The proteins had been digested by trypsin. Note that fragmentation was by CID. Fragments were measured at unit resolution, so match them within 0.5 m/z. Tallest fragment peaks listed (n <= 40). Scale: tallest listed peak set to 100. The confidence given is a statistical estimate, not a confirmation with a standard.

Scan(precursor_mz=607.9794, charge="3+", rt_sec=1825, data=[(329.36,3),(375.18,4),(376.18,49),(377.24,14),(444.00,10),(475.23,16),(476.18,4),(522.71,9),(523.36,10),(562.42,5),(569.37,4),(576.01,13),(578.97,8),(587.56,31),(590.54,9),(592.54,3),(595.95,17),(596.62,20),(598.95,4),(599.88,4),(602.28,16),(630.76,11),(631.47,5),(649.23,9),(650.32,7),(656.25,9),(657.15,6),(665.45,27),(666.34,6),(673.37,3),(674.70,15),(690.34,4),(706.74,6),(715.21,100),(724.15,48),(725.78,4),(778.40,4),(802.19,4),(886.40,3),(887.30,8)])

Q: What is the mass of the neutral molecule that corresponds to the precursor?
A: By the relation M = (m/z − 1.00728) × 3, M is 1820.916 Da.

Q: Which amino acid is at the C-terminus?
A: K = lysine.

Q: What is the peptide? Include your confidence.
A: [+229.1629]-DSGPSEGNAESSVK[+229.1629] [confident]

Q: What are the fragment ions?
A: 376.18 (y1+); 475.23 (y2+); 562.42 (y3+); 649.23 (y4+); 778.40 (y5+); 673.37 (b5+); 802.19 (b6+); 522.71 (b9++); 587.56 (b10++); 630.76 (b11++); 674.70 (b12++); 724.15 (b13++); 665.45 (b12-H2O++); 602.28 (precursor-H2O+++); 377.24 (y1+ 13C); 476.18 (y2+ 13C)

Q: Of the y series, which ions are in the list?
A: y1, y2, y3, y4 and y5.